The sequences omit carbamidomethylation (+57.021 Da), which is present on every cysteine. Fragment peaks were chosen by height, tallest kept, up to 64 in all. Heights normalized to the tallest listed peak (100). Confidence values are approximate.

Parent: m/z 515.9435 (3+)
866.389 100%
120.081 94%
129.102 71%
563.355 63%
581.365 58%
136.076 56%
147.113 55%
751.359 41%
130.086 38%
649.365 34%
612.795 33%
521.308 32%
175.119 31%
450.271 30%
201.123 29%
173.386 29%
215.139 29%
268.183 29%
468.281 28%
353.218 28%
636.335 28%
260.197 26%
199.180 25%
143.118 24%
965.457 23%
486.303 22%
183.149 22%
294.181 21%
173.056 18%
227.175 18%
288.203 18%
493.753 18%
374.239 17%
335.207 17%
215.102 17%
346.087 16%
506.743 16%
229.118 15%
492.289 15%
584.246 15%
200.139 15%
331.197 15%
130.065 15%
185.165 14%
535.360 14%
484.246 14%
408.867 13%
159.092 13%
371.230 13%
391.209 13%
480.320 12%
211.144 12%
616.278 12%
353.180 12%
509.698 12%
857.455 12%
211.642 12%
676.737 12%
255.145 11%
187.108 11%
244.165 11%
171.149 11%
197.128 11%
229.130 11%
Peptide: EKLPIVDDDFNLK
Chance of being right: 99%
Calculated monoisotopic mass: 1544.8086 Da; Error: +0.0 ppm; Backbone bonds with an ion: 10 of 12; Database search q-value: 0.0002; Observed mass: 1544.809 Da; Order taken from the database: E1-L3
Annotated peaks: 147.113: y1 | 260.197: y2 | 374.239: y3 | 521.308: y4 | 636.335: y5 | 751.359: y6 | 866.389: y7 | 965.457: y8 | 371.230: b3 | 468.281: b4 | 581.365: b5 | 129.102: y1-H2O | 130.086: y1-NH3 | 353.218: b3-H2O | 450.271: b4-H2O | 563.355: b5-H2O | 183.149: int. LP-CO | 187.108: int. VD-CO | 211.144: int. LP | 215.102: int. VD | 346.087: int. DDD | 120.081: Imm-F

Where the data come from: The sample: organism: human gut microbiota; material: fecal microbes (stool). Protein cleavage by trypsin. The fragmentation method was HCD, and the measurements were made on Orbitrap Fusion.